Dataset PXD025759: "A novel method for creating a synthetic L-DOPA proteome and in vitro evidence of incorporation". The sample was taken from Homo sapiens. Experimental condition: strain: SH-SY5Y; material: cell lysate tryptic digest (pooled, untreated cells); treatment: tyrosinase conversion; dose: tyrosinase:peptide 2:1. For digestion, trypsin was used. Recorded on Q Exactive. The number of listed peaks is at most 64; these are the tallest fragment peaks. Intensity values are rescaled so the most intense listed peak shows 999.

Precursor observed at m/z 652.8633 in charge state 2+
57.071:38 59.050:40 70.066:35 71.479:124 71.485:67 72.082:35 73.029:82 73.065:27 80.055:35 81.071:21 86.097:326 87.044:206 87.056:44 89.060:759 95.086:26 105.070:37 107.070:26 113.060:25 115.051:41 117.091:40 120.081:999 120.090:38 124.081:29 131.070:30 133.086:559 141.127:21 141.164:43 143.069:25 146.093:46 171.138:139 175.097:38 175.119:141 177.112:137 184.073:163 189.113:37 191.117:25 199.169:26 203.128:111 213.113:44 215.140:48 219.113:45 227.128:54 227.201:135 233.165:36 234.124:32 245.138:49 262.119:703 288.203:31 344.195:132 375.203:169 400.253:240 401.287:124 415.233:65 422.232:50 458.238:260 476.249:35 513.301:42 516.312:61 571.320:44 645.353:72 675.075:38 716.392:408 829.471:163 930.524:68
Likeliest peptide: (+43.01)-AFLTLAEDILR
Match probability: 0.85
Modified residues: carbamylation on the N-terminus
Molecular formula: C59H97N15O18
Theoretical neutral mass: 1303.7136 Da
Stretches of unproven order: none
Annotated peaks: 175.119 [y1 +R] | 288.203 [y2 +L] | 401.287 [y3 +I] | 516.312 [y4 +D] | 645.353 [y5 +E] | 716.392 [y6 +A] | 829.471 [y7 +L] | 930.524 [y8 +T] | 115.051 [b1 +(+43.01)-A] | 262.119 [b2 +F] | 375.203 [b3 +L] | 476.249 [b4 +T] | 513.301 [y9-H2O 2+] | 458.238 [b4-H2O] | 571.320 [b5-H2O] | 87.056 [a1] | 234.124 [a2] | 215.140 [int(LT)] | 86.097 [Imm-L/I] | 120.081 [Imm-F]